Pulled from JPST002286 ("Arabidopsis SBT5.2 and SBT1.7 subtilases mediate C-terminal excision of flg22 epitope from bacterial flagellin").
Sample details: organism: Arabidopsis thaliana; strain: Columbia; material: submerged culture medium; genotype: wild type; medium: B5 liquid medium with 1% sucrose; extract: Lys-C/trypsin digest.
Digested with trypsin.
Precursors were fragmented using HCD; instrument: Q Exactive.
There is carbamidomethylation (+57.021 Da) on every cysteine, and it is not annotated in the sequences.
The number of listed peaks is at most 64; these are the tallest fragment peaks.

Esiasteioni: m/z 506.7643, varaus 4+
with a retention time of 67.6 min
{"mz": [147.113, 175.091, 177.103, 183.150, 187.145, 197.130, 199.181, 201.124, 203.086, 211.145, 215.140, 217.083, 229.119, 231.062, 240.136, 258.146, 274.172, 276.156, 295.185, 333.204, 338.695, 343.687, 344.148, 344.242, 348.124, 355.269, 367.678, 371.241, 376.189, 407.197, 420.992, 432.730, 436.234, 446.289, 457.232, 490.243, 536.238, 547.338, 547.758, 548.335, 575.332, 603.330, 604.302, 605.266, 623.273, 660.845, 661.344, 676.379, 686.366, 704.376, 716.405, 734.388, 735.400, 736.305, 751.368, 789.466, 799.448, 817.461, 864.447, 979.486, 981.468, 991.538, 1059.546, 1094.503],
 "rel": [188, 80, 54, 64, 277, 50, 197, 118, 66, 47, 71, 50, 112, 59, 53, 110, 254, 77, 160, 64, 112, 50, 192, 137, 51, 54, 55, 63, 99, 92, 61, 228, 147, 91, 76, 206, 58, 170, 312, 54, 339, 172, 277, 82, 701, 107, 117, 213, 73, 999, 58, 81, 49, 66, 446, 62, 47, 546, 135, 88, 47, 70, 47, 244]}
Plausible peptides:
#1 TLRGFELIDDIKSEMEK (0.99)
Formula: C88H146N22O30S | Cleavages seen: 14 of 16 | Precursor neutral mass: 2023.028 Da | Residues whose order the peaks leave open: T1-L2, G4-F5
Assigned peaks:
  147.113 y1
  187.145 a2
  197.130 b2-H2O
  201.124 internal ID-CO
  215.140 b2
  217.083 internal SE
  229.119 internal ID
  231.062 internal DD
  258.146 y2-H2O
  276.156 y2
  343.687 b6-H2O 2+
  344.148 internal IDD
  348.124 internal SEM
  367.678 y6-NH3 2+
  371.241 b3
  376.189 y6 2+
  407.197 y3
  432.730 y7 2+
  457.232 internal LIDD
  490.243 y8 2+
  536.238 y4
  547.338 a5
  547.758 y9 2+
  575.332 b5
  604.302 y10 2+
  605.266 y5-H2O
  623.273 y5
  660.845 y11 2+
  661.344 y11 2+ isotope
  676.379 a6
  686.366 b6-H2O
  704.376 b6
  751.368 y6
  789.466 a7
  799.448 b7-H2O
  817.461 b7
  864.447 y7
  979.486 y8
  1094.503 y9